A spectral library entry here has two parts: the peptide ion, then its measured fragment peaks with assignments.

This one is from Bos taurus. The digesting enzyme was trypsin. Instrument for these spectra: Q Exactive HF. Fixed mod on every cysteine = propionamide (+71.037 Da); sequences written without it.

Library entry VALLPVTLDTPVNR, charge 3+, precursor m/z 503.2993
```
120.081[30]
129.102[15]
134.473[13]
143.118[43] <a2>
144.336[15]
159.381[13]
169.134[54] <internal PV-CO>
171.112[68] <b2>
171.657[15]
175.119[24] <y1>
185.128[16] <internal AL>
197.128[39] <internal PV>
212.957[40]
239.175[21]
243.145[33] <y4 2+>
280.166[26] <internal PVT-H2O>
284.197[98] <b3>
298.177[24] <internal PVT>
299.061[43]
303.569[16]
388.230[30] <y3>
397.281[21] <b4>
485.283[100] <y4>
525.276[19]
586.330[66] <y5>
683.347[19] <y6-H2O>
701.355[63] <y6>
814.443[25] <y7>
897.479[31] <y8-H2O>
915.482[20] <y8>
```
Reliability: firm

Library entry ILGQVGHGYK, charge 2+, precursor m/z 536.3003
```
84.045[3] <imm. Q-NH3>
84.081[12] <imm. K-NH3>
86.097[100] <imm. L/I>
86.103[2]
101.071[4] <imm. Q>
110.071[4] <imm. H>
120.081[6]
129.102[29] <y1-H2O>
130.086[6] <y1-NH3>
147.113[12] <y1>
175.118[3]
186.087[5] <internal GQ>
186.123[4]
199.180[55] <a2>
201.123[3]
210.639[3]
218.655[6]
227.175[17] <b2>
232.652[5]
267.181[6]
294.182[14]
299.062[11]
299.171[3] <internal LGQ>
367.196[5] <y3>
415.034[3]
423.216[9] <y8 2+>
479.234[4]
479.758[11] <y9 2+>
504.253[4] <y4>
561.278[14] <y5>
573.322[3]
637.316[3]
660.344[9] <y6>
699.323[4]
779.354[3]
800.378[7]
827.419[4]
828.402[3] <y8-NH3>
845.425[44] <y8>
958.510[8] <y9>
```
Reliability: firm